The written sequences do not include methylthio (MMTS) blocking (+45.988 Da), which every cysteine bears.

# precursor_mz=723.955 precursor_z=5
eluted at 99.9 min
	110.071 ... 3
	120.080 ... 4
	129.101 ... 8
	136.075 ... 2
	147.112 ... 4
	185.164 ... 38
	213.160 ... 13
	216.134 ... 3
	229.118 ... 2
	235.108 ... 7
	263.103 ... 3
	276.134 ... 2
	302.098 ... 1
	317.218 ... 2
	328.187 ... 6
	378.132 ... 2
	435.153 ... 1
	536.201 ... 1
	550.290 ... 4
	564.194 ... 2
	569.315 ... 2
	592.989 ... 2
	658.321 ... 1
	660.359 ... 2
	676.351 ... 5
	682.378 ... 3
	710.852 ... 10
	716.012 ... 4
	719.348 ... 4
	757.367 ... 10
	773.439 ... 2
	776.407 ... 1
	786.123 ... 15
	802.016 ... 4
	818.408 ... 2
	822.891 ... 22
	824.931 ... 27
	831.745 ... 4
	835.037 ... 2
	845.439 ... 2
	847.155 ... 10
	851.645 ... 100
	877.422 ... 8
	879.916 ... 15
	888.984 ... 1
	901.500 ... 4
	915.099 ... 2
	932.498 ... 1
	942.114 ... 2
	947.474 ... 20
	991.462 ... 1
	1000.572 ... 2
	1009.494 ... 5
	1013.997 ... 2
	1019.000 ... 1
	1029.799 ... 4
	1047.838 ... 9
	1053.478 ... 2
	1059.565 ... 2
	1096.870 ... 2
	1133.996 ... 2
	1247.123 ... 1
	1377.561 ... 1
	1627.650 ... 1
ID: VIDFDGEPLHYSTDYSKPTSPEHVQIVEDAVK, probability 0.99
Modifications: none
Chemical formula: C162H243N39O55
Theoretical neutral mass: 3614.7417 Da
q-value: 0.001
Peak identities:
	110.071 ... 3 <H immonium>
	120.080 ... 4 <F immonium>
	129.101 ... 8 <y1-H2O>
	136.075 ... 2 <Y immonium>
	147.112 ... 4 <y1>
	185.164 ... 38 <a2>
	213.160 ... 13 <b2>
	216.134 ... 3 <internal SK>
	229.118 ... 2 <internal ID>
	235.108 ... 7 <internal DF-CO>
	263.103 ... 3 <internal DF>
	276.134 ... 2 <unassigned>
	302.098 ... 1 <internal DGE>
	317.218 ... 2 <y3>
	328.187 ... 6 <b3>
	378.132 ... 2 <internal DFD>
	435.153 ... 1 <internal DFDG>
	536.201 ... 1 <unassigned>
	550.290 ... 4 <y15 3+>
	564.194 ... 2 <unassigned>
	569.315 ... 2 <y10 2+>
	592.989 ... 2 <y16 3+>
	658.321 ... 1 <unassigned>
	660.359 ... 2 <y6>
	676.351 ... 5 <y18 3+>
	682.378 ... 3 <unassigned>
	710.852 ... 10 <unassigned>
	716.012 ... 4 <unassigned>
	719.348 ... 4 <unassigned>
	757.367 ... 10 <unassigned>
	773.439 ... 2 <y7>
	776.407 ... 1 <y14 2+>
	786.123 ... 15 <unassigned>
	802.016 ... 4 <unassigned>
	818.408 ... 2 <unassigned>
	822.891 ... 22 <unassigned>
	824.931 ... 27 <y15 2+>
	831.745 ... 4 <y22 3+>
	835.037 ... 2 <unassigned>
	845.439 ... 2 <unassigned>
	847.155 ... 10 <unassigned>
	851.645 ... 100 <unassigned>
	877.422 ... 8 <y23 3+>
	879.916 ... 15 <unassigned>
	888.984 ... 1 <y16 2+>
	901.500 ... 4 <y8>
	915.099 ... 2 <unassigned>
	932.498 ... 1 <y17 2+>
	942.114 ... 2 <unassigned>
	947.474 ... 20 <y25 3+>
	991.462 ... 1 <unassigned>
	1000.572 ... 2 <y9>
	1009.494 ... 5 <y27 3+>
	1013.997 ... 2 <unassigned>
	1019.000 ... 1 <unassigned>
	1029.799 ... 4 <unassigned>
	1047.838 ... 9 <y28 3+>
	1053.478 ... 2 <unassigned>
	1059.565 ... 2 <unassigned>
	1096.870 ... 2 <y29 3+>
	1133.996 ... 2 <unassigned>
	1247.123 ... 1 <y22 2+>
	1377.561 ... 1 <unassigned>
	1627.650 ... 1 <unassigned>

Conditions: Derived from Heligmosomoides polygyrus bakeri. The sample: material: excretory-secretory products; time: L4 stage (6 days post infection). Digestion was done with trypsin. Which instrument? LTQ Orbitrap Elite.